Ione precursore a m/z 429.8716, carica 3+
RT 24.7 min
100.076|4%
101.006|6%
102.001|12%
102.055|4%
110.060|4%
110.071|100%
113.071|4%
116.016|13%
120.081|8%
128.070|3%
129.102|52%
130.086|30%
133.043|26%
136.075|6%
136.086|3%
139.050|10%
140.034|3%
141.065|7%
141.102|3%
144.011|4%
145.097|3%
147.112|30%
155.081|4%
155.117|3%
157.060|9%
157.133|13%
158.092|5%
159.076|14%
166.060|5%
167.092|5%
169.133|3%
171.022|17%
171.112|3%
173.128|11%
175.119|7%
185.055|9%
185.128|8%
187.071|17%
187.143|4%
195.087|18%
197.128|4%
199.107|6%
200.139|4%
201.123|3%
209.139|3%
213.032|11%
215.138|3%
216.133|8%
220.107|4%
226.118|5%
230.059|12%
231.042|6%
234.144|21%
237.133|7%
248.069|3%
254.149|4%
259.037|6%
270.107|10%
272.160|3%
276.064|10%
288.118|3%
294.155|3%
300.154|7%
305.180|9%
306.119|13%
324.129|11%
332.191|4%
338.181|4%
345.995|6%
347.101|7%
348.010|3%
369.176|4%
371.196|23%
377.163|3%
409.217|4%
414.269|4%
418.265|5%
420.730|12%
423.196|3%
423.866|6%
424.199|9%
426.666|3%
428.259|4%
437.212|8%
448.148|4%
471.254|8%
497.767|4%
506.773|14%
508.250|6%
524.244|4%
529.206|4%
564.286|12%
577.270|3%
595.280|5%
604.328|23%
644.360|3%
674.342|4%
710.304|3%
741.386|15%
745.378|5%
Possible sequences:
1. C(+57.02)DATVHGELASK 99%
Molecular formula: C52H86N16O20S
Monoisotopic mass: 1286.5925 Da
Matched intensity: 68%
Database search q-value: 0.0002
From protein: Protein disulfide-isomerase (pdi, A0A1S0S010)
Location: 87-98
Protein's organism: Brugia malayi
Neutral mass: 1286.593 Da
Residues the ladder does not order: G7-E8
Fragment matches: 102.055 (Imm-E) | 110.071 (Imm-H) | 129.102 (y1-18) | 130.086 (y1-17) | 133.043 (a1) | 141.065 (AS-18 internal) | 147.112 (y1) | 157.133 (LA-28 internal) | 159.076 (AS internal) | 167.092 (HG-28 internal) | 185.128 (LA internal) | 187.071 (DA internal) | 195.087 (HG internal) | 201.123 (y4-17^2+) | 209.139 (VH-28 internal) | 216.133 (y2-18) | 234.144 (y2) | 237.133 (VH internal) | 248.069 (a2) | 254.149 (ATV-18 internal) | 270.107 (DAT-18 internal) | 272.160 (ATV internal) | 276.064 (b2) | 288.118 (DAT internal) | 294.155 (y6-17^2+) | 300.154 (GEL internal) | 305.180 (y3) | 306.119 (HGE-18 internal) | 324.129 (HGE internal) | 338.181 (TVH internal) | 347.101 (b3) | 371.196 (y7^2+) | 409.217 (ATVH internal) | 418.265 (y4) | 420.730 (y8^2+) | 423.196 (VHGE internal) | 423.866 (precursor-18^3+) | 424.199 (precursor-17^3+) | 426.666 (b8-18^2+) | 437.212 (HGEL internal) | 448.148 (b4) | 471.254 (y9^2+) | 497.767 (y10-18^2+) | 506.773 (y10^2+) | 529.206 (b5-18) | 564.286 (y11^2+) | 604.328 (y6) | 741.386 (y7)

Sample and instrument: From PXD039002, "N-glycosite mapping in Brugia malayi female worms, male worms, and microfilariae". The specimen is from Brugia malayi. The sample: material: microfilariae; time: microfilariae; treatment: PNGase F deglycosylation in 18O water; extract: total tryptic peptides (no enrichment). The enzyme used for digestion was trypsin. Instrument used: Q Exactive. Fragmentation used: HCD.